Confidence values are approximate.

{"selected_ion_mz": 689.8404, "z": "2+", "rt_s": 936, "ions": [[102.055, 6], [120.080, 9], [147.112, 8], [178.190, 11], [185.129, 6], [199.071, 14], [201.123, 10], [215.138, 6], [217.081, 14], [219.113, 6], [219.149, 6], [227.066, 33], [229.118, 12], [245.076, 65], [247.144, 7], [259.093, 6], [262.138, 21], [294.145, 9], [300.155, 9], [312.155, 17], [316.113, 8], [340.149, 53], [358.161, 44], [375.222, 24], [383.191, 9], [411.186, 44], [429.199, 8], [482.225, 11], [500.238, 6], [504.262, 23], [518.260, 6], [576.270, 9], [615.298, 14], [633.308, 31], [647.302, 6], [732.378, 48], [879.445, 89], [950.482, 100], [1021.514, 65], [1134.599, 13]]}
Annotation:
ion	m/z
y1	147.112
y2	262.138
y3	375.222
y4	504.262
y5	633.308
y6	732.378
y7	879.445
y8	950.482
y9	1021.514
y10	1134.599
b2	245.076
b3	358.161
b4	429.199
b5	500.238
b6	647.302
y5-H2O	615.298
b2-H2O	227.066
b3-H2O	340.149
b4-H2O	411.186
b5-H2O	482.225
a1	102.055
a2	217.081
internal-LA	185.129
internal-DL-CO	201.123
internal-AF	219.113
internal-FV-CO	219.149
internal-DL	229.118
internal-FV	247.144
internal-EE	259.093
internal-DLA	300.155
imm. F	120.080
Assignment: EDLAAFVEELDK
Posterior probability: 0.99
Other candidates: nothing close
Mods: none | Calculated mass: 1377.6664 Da | Mass error: -0.1 ppm | Explained intensity: 90% | Residues the ladder does not order: E1-D2

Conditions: The protease used was trypsin. Mass spectrometer: Orbitrap Fusion Lumos.